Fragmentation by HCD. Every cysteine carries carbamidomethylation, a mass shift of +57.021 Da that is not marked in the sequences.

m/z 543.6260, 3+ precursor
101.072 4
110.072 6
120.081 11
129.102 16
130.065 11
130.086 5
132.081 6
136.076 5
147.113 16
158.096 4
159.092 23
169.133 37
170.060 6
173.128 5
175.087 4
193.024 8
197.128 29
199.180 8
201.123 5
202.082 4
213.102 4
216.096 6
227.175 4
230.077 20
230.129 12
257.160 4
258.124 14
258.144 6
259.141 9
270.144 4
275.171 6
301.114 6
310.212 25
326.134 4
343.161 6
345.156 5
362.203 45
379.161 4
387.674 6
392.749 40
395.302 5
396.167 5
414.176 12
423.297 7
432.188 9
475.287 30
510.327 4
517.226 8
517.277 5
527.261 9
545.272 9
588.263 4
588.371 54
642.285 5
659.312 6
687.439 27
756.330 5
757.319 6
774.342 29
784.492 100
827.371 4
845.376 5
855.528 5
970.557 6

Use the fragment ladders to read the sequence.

Precursor: m/z 543.6260; charge: 3+; neutral mass: 1627.856 Da.

Reading from the C-terminal end, the y series starts at water plus a proton (19.018):
y1 147.113: +128.095 = K
y2 275.171: +128.058 = Q
y3 362.203: +87.032 = S
y4 475.287: +113.084 = L/I
y5 588.371: +113.084 = L/I
y6 687.439: +99.068 = V
y7 784.492: +97.053 = P
y8 855.528: +71.036 = A
y9 970.557: +115.029 = D
Last y -> MH+ (whole peptide): 658.31 = a stretch of undetermined residues

b series, N-terminal residue first, counted from a proton (1.007):
b2 258.124: +257.117 = a gap, perhaps A + W, or E + Q
b3 345.156: +87.032 = S
b4 432.188: +87.032 = S
b5 545.272: +113.084 = L/I
b6 659.312: +114.040 = N
b7 774.342: +115.030 = D
b8 845.376: +71.034 = A

Sequence with mass gaps: [257.117 Da]SSLNDAPVLLSQK. I and L are not distinguished.

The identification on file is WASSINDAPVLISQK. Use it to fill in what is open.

- WA: calculated 257.116, observed 257.117
Total: 1627.857 Da calculated, 1627.856 Da from the precursor.

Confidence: 99%
Assigned peaks:
147.113 → y1
275.171 → y2
362.203 → y3
475.287 → y4
588.371 → y5
687.439 → y6
784.492 → y7
392.749 → y7^2+
855.528 → y8
970.557 → y9
258.124 → b2
345.156 → b3
432.188 → b4
545.272 → b5
659.312 → b6
774.342 → b7
845.376 → b8
129.102 → y1-H2O
130.086 → y1-NH3
257.160 → y2-H2O
258.144 → y2-NH3
414.176 → b4-H2O
527.261 → b5-H2O
642.285 → b6-NH3
756.330 → b7-H2O
757.319 → b7-NH3
827.371 → b8-H2O
230.129 → a2
517.277 → a5
169.133 → internal PV-CO
173.128 → internal SI-CO
197.128 → internal PV
199.180 → internal LI-CO
201.123 → internal SI
202.082 → internal ND-CO
216.096 → internal SQ
227.175 → internal LI
230.077 → internal ND
301.114 → internal NDA
310.212 → internal PVL
343.161 → internal IND
423.297 → internal PVLI
510.327 → internal PVLIS
101.072 → imm. Q
159.092 → imm. W